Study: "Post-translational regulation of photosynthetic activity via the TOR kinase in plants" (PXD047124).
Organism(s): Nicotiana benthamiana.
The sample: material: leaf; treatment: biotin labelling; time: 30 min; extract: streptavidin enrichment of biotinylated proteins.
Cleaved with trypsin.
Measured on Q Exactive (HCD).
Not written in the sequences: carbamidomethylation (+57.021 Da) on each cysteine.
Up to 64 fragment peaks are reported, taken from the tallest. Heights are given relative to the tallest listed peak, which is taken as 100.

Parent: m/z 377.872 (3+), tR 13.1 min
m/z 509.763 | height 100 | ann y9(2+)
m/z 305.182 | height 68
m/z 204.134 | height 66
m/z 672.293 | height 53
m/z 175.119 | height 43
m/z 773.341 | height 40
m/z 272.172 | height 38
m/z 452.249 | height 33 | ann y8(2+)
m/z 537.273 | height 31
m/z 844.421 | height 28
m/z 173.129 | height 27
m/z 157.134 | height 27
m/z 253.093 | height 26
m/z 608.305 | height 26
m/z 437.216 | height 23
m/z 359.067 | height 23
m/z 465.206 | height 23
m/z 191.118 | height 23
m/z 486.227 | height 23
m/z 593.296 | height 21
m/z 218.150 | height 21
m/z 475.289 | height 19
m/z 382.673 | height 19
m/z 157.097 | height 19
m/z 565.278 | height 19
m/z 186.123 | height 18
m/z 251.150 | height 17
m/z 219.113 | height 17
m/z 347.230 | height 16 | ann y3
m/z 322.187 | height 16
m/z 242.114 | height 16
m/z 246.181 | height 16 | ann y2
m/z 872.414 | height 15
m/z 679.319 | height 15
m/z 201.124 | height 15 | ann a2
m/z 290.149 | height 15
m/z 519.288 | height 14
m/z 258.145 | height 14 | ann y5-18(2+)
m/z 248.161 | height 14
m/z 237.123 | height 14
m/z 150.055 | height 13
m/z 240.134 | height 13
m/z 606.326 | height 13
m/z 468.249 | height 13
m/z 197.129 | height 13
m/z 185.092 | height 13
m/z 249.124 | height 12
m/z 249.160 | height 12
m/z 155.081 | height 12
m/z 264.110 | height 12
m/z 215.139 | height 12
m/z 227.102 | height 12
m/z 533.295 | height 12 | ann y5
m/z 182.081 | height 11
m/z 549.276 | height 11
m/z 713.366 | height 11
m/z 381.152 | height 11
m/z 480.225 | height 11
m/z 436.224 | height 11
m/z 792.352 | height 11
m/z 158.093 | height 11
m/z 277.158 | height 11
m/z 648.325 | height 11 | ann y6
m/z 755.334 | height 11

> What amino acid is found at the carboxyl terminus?
K (lysine).

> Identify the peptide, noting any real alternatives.
IDRVDADTVK
Match confidence: almost certain

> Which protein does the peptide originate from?
mitochondrial processing peptidase (LOC104225670, A0A1U7WB01, Nicotiana sylvestris), residues 484 to 493 (other genes whose proteins hold it: 1).

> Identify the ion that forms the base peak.
The annotation at m/z 509.763 is y9(2+), which stands for the last 9 residues (DRVDADTVK), charge 2+.